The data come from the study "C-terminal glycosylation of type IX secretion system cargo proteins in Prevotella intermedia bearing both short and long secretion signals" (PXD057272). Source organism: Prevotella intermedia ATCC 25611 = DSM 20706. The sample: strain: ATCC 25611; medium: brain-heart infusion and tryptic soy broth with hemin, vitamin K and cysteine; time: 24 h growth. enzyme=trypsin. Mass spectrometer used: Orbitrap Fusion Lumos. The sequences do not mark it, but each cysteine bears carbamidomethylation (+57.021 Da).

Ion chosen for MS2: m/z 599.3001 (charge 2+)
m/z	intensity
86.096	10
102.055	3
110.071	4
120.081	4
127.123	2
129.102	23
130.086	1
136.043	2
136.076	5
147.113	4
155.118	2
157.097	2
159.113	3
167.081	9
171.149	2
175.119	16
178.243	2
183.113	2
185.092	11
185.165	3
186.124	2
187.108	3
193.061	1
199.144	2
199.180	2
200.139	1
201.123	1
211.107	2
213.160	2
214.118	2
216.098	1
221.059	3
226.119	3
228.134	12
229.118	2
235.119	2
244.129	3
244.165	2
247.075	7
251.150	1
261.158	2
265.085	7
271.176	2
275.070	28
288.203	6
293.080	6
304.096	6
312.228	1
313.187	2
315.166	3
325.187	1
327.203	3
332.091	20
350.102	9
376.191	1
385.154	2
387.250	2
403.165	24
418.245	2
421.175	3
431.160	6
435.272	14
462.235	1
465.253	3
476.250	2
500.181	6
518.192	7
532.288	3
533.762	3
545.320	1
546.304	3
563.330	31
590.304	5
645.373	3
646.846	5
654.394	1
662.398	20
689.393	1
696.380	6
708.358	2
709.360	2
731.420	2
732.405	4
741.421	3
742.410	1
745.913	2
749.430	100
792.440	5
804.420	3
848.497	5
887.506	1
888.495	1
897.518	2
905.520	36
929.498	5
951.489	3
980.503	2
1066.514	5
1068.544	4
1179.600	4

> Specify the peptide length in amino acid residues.
10 residues long.

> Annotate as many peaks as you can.
175.12 -> y1, 288.20 -> y2, 435.27 -> y3, 563.33 -> y4, 662.40 -> y5, 749.43 -> y6, 848.50 -> y7, 905.52 -> y8, 1068.54 -> y9, 293.08 -> b2, 350.10 -> b3, 271.18 -> y2-NH3, 418.25 -> y3-NH3, 545.32 -> y4-H2O, 546.30 -> y4-NH3, 645.37 -> y5-NH3, 731.42 -> y6-H2O, 732.41 -> y6-NH3, 887.51 -> y8-H2O, 888.50 -> y8-NH3, 275.07 -> b2-H2O, 332.09 -> b3-H2O, 431.16 -> b4-H2O, 518.19 -> b5-H2O, 102.06 -> a1, 265.09 -> a2, 129.10 -> int GV-CO, 157.10 -> int GV, 159.11 -> int VS-CO, 187.11 -> int VS, 200.14 -> int VQ-CO, 221.06 -> int M(+31.99)G, 226.12 -> int GVS-H2O, 228.13 -> int VQ, 244.13 -> int GVS, 261.16 -> int FI, 315.17 -> int SVQ, 462.24 -> int SVQF, 86.10 -> immonium L/I, 120.08 -> immonium F

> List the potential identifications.
1. EM(+31.99)GVSVQFIR [probable, 90%]

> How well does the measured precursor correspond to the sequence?
The calculated m/z is 599.3003, so the error is -0.3 ppm.

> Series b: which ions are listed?
b2 and b3.

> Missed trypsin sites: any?
It has none.